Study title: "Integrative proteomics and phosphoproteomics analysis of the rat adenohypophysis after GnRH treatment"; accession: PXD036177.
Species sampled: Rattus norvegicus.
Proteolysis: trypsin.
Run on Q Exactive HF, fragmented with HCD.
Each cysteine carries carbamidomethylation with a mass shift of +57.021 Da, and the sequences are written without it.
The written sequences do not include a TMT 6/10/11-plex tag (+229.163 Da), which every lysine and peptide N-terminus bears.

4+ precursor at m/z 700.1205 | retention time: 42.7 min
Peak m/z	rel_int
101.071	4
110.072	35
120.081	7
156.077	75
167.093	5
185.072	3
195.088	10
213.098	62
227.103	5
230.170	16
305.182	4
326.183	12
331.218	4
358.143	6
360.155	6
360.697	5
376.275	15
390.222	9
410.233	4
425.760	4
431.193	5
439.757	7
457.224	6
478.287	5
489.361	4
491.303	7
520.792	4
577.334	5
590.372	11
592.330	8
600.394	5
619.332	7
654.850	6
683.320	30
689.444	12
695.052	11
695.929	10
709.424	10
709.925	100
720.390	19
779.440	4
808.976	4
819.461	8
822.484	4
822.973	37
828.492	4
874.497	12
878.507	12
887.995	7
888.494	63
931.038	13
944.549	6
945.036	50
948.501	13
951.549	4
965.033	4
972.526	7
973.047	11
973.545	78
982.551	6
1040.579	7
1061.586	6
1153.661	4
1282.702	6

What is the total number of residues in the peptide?
20 amino acid residues.

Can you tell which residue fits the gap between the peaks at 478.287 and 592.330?
With a residue mass of 114.043, asparagine (N) matches the gap of 114.043.

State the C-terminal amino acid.
That is serine (S).

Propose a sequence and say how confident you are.
TFNQVEIKPEMIGHYLGEFS
ID confidence: secure

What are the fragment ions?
{"b1": 331.218, "b2": 478.287, "b3": 592.330, "b4": 720.390, "b5": 819.461, "b6": 948.501, "b7": 1061.586, "b8++": 709.925, "b10++": 822.973, "b11++": 888.494, "b12++": 945.036, "b13++": 973.545, "b14+++": 695.052, "b13-NH3++": 965.033, "internal GH-CO": 167.093, "internal GH": 195.088, "internal PE": 227.103, "internal PEM": 358.143, "internal EMIG": 431.193, "internal EIK": 600.394, "immonium Q": 101.071, "immonium H": 110.072, "immonium F": 120.081, "intact tag": 230.170}

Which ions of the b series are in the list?
b1, b2, b3, b4, b5, b6, b7, b8, b10, b11, b12, b13 and b14.

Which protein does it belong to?
Small ribosomal subunit protein uS19 (Rps15, P62845), residues 101 to 120 (shared; other genes: 2).

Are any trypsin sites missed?
No site was missed.